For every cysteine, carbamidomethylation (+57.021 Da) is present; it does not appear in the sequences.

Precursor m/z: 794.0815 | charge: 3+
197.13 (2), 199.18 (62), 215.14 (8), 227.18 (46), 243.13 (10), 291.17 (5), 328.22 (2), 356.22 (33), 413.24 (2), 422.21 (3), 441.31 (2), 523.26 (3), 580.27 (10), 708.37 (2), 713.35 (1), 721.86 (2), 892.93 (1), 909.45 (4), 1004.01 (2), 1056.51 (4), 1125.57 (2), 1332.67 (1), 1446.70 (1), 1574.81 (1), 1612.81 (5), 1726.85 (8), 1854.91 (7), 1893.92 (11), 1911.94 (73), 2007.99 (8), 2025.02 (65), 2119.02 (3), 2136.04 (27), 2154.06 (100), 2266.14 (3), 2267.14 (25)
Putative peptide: ILEIGQNGIRTEFSNKGTMSGK (confidence 0.99)
Theoretical neutral mass: 2379.2216 Da
Error: +0.4 ppm
Source protein: Uncharacterized protein (NVIE_026960, A0A060HND6)
Location: 25-46
Organism: Nitrososphaera viennensis
Residues whose order the peaks leave open: G8-I9, R10-E12, S14-N15, S20-K22
Fragment matches:
- y3, 291.17
- y4, 422.21
- y5, 523.26
- y6, 580.27
- y7, 708.37
- y9, 909.45
- y10, 1056.51
- y13++, 721.86
- y15, 1612.81
- y16, 1726.85
- y17, 1854.91
- y18, 1911.94
- y19, 2025.02
- y20, 2154.06
- y21, 2267.14
- b2, 227.18
- b3, 356.22
- y18-H2O, 1893.92
- y19-NH3, 2007.99
- y19-H2O++, 1004.01
- y20-H2O, 2136.04
- y21-NH3++, 1125.57
- a2, 199.18
- a3, 328.22
- internal LE-CO, 215.14
- internal LE, 243.13
- internal LEIG, 413.24

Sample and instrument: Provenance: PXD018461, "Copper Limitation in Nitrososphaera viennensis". This one is from Nitrososphaera viennensis EN76. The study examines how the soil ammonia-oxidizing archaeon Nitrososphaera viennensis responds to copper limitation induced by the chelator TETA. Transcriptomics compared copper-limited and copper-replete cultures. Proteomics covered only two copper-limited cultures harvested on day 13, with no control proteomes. Conditions of this sample: strain: EN76; material: cells; treatment: copper limitation (TETA chelator); time: 13 days; extract: TRIzol protein extract. Enzyme used for proteolysis: trypsin. The spectra were recorded on Q Exactive Plus. Fragment peaks have been charge-reduced to 1+ wherever their charge could be determined.